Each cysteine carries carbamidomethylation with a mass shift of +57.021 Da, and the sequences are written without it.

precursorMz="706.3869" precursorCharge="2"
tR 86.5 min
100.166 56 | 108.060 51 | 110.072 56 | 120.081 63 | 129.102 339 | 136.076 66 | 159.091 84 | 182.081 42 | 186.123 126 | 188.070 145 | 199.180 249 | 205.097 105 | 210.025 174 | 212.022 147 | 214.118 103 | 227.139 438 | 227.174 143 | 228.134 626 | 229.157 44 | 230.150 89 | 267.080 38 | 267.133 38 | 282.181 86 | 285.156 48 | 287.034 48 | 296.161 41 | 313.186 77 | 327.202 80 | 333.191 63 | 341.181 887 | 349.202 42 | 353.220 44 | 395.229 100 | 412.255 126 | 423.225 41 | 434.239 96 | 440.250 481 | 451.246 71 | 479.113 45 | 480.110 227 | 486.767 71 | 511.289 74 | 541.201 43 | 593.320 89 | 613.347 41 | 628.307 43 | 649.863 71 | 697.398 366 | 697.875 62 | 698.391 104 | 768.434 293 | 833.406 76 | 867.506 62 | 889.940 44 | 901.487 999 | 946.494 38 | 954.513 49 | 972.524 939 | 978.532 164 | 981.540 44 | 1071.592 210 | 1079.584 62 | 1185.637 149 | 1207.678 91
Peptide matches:
* [Acetyl]-ALNVAPVRDTKW (99%)
Modifications: acetylation on the N-terminus | Monoisotopic mass: 1410.7619 Da | Precursor error: -1.9 ppm | Bonds covered: 8 of 11 | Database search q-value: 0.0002 | Protein match: Muscleblind-like protein 2 (MBNL2, Q5VZF2) | Protein positions: 2-13 | Species: Homo sapiens | Observed mass: 1410.759 Da | Residues whose order the peaks leave open: P6-D9
Peak labels:
m/z 205.097: y1
m/z 333.191: y2
m/z 434.239: y3
m/z 901.487: y7
m/z 451.246: y7 2+
m/z 972.524: y8
m/z 486.767: y8 2+
m/z 1071.592: y9
m/z 1185.637: y10
m/z 593.320: y10 2+
m/z 649.863: y11 2+
m/z 227.139: b2
m/z 341.181: b3
m/z 440.250: b4
m/z 511.289: b5
m/z 978.532: b9
m/z 1079.584: b10
m/z 1207.678: b11
m/z 954.513: y8-H2O
m/z 423.225: b4-NH3
m/z 313.186: a3
m/z 412.255: a4
m/z 697.875: precursor-NH3 2+
m/z 186.123: NV-CO internal
m/z 214.118: NV internal
m/z 228.134: LN internal
m/z 230.150: TK internal
m/z 285.156: NVA internal
m/z 327.202: LNV internal
m/z 697.398: PVRDTK internal
m/z 159.091: immonium W

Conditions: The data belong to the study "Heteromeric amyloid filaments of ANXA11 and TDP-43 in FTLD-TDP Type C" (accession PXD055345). The sample under study is from Homo sapiens. Conditions of this sample: material: prefrontal cortex, sarkosyl-insoluble filament extract; clinical group: FTLD-TDP type C; extract: sarkosyl-insoluble, chymotrypsin digest; fraction: 4. Digestion of the proteins employed chymotrypsin. The instrument was Q Exactive Plus, and the fragmentation method was HCD.